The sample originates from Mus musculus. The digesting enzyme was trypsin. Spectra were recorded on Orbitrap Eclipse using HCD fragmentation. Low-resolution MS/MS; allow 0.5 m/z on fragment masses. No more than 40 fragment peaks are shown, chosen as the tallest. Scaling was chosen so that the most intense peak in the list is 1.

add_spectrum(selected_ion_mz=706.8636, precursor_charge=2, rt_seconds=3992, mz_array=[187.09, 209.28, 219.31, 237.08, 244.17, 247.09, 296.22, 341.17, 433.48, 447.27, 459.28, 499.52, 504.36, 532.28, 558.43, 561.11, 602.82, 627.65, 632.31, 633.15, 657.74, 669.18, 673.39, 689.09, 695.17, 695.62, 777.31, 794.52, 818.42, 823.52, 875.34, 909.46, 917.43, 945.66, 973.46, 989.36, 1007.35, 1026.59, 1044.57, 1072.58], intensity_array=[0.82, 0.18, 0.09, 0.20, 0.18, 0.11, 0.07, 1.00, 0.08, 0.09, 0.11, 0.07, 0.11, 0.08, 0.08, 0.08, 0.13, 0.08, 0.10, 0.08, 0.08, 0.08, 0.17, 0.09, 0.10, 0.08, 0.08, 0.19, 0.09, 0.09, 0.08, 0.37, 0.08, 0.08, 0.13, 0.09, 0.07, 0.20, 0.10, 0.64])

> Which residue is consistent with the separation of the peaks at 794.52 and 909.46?
The two peaks differ by 114.94; this matches aspartate (D), residue mass 115.03.

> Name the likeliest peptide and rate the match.
HVPVVYVDYPGPA
Probability correct: 99%

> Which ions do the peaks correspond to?
341.17 y4, 187.09 y2, 1072.58 b9, 909.46 b8, 237.08 b2, 794.52 b7, 244.17 y3, 504.36 a5 or y5, 1044.57 a9, 532.28 b5

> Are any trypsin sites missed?
No missed sites.

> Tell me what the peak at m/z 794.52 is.
m/z 794.52 is labelled b7, which refers to the first 7 residues (HVPVVYV), charge 1+.